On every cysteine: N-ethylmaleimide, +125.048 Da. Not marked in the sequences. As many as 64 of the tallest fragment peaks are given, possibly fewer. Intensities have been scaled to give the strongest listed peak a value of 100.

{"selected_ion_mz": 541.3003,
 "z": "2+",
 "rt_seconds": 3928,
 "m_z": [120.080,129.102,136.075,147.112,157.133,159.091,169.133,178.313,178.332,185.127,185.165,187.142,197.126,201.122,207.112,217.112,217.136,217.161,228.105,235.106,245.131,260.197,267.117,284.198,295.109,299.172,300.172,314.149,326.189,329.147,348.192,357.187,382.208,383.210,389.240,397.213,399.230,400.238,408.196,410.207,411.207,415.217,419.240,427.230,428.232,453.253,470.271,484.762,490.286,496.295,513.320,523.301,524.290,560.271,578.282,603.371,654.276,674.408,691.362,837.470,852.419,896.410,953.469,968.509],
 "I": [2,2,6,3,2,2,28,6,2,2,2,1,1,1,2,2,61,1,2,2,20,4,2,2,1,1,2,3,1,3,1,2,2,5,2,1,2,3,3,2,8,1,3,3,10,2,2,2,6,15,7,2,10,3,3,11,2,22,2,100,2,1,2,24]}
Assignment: IMYALTEIK (99%)
Formula: C50H84N10O14S | Calculated mass: 1080.5889 Da | Precursor mass error: -2.7 ppm | Explained intensity: 66% | Bonds covered: 8 of 8 | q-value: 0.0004 | Source protein: 40S ribosomal protein s18 (FGENESH: predicted gene_2.380, A0A061AEQ7) | Residues: 29-37 | Measured neutral mass: 1080.586 Da | Residues whose order the peaks leave open: none
What each peak is: 129.10 is y1-H2O, 136.08 is immonium Y, 147.11 is y1, 157.13 is int(AL-CO), 185.13 is int(AL), 207.11 is int(YA-CO), 217.14 is a2, 235.11 is int(YA), 245.13 is b2, 260.20 is y2, 267.12 is int(MY-CO), 295.11 is int(MY), 348.19 is int(YAL), 389.24 is y3, 408.20 is b3, 415.22 is int(ALTE), 419.24 is y7 2+, 484.76 is y8 2+, 490.29 is y4, 603.37 is y5, 674.41 is y6, 837.47 is y7, 968.51 is y8

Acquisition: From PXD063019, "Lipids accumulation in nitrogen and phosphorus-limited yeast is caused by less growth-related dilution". Organisms in this study: Yarrowia lipolytica and Rhodotorula toruloides. The protease used was trypsin. Ions fragmented via HCD.